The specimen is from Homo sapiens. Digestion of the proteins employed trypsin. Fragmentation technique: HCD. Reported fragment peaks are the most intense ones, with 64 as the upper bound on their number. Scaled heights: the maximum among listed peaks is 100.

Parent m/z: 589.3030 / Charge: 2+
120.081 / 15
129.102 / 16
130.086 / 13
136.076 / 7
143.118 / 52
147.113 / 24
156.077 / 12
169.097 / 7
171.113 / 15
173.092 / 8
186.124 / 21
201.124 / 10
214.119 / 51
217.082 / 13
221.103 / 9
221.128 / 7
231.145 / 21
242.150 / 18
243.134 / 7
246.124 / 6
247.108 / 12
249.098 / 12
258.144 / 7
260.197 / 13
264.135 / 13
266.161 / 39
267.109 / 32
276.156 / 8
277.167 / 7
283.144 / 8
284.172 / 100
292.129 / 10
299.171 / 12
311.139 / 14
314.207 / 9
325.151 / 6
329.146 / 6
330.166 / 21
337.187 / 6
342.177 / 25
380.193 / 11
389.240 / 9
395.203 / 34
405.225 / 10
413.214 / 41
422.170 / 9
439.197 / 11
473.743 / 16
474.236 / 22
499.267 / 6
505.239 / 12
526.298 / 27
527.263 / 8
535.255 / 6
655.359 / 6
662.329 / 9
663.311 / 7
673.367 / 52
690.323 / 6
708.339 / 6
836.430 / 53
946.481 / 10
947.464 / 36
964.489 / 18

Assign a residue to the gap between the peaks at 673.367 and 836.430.
Gap of 163.063 observed, consistent with residue mass 163.063 for tyrosine (Y).

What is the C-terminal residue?
Residue: lysine (K).

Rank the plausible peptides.
(+43.01)-GIQYFIEHK
Estimated confidence: 99%

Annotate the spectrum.
* 284.172 = y2
* 836.430 = y6
* 673.367 = y5
* 214.119 = b2
* 413.214 = y3
* 266.161 = y2-H2O
* 947.464 = y7-NH3
* 395.203 = y3-H2O
* 267.109 = internal EH
* 526.298 = y4
* 342.177 = b3
* 147.113 = y1
* 474.236 = y7-NH3²⁺
* 186.124 = a2
* 242.150 = internal IQ
* 964.489 = y7
* 473.743 = y7-H2O²⁺
* 129.102 = y1-H2O
* 120.081 = immonium F
* 311.139 = internal YF
* 264.135 = internal QY-CO
* 130.086 = y1-NH3
* 249.098 = internal EH-H2O
* 505.239 = b4
* 439.197 = internal QYF
* 380.193 = internal IEH
* 292.129 = internal QY
* 946.481 = y7-H2O
* 527.263 = internal FIEH
* 283.144 = internal YF-CO
* 136.076 = immonium Y
* 243.134 = internal IE
* 337.187 = y5²⁺
* 325.151 = b3-NH3
* 655.359 = y5-H2O